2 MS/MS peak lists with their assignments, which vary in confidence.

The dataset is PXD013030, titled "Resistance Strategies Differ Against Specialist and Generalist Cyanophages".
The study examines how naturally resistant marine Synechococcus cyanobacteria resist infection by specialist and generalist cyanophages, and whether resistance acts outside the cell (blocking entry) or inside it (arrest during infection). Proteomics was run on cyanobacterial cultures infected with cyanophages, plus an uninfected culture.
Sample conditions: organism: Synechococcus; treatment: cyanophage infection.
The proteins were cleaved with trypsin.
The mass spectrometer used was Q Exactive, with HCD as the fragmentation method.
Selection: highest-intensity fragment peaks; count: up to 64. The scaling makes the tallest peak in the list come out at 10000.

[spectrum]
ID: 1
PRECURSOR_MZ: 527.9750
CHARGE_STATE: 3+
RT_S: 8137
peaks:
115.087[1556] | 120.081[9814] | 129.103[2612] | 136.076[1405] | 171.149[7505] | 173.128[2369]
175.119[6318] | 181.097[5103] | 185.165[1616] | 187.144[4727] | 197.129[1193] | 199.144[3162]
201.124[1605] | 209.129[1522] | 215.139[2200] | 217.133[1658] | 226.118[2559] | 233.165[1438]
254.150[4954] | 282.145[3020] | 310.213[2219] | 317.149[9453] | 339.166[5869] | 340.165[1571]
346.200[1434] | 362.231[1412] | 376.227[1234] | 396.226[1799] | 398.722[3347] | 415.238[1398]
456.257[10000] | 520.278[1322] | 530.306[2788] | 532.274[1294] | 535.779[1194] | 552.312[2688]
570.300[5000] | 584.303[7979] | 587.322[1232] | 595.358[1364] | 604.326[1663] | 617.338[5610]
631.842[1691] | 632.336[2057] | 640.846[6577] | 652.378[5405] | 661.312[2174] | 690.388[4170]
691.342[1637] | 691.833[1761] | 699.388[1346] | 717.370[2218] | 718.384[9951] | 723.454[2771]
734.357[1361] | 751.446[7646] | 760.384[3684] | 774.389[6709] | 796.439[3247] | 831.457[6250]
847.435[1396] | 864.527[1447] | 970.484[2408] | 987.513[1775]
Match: LRIPN[Deamidated]GVLTSNQIR
Confidence in the match: more likely than not
Ion assignments:
  718.384 y6
  751.446 b7
  175.119 y1
  617.338 y5
  652.378 b6
  530.306 y4
  723.454 a7
  864.527 b8
  595.358 b5
  376.227 b7++

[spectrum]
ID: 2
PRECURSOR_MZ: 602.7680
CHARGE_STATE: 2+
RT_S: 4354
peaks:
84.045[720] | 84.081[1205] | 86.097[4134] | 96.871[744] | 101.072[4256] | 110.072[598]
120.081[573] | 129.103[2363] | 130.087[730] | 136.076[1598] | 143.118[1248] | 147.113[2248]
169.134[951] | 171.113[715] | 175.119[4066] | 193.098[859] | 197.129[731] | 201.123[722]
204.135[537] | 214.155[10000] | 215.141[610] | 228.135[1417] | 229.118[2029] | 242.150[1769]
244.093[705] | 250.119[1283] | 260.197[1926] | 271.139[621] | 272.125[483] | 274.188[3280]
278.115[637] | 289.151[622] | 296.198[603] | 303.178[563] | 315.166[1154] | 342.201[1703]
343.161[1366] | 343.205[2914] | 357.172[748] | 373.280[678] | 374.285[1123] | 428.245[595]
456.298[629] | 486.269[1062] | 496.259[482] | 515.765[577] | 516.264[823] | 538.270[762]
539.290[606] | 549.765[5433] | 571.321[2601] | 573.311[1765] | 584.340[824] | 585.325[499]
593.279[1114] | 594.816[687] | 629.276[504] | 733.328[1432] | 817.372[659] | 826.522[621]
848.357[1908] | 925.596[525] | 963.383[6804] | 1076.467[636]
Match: [Carbamidomethyl]-ALDDC[Carbamidomethyl]SPDVR
Confidence in the match: more likely than not
Ion assignments:
  214.155 a2
  963.383 y8
  101.072 a1
  86.097 immonium L/I
  175.119 y1
  274.188 y2
  229.118 internal-LD
  848.357 y7
  242.150 b2
  733.328 y6
  486.269 y4
  201.123 internal-LD-CO
  1076.467 y9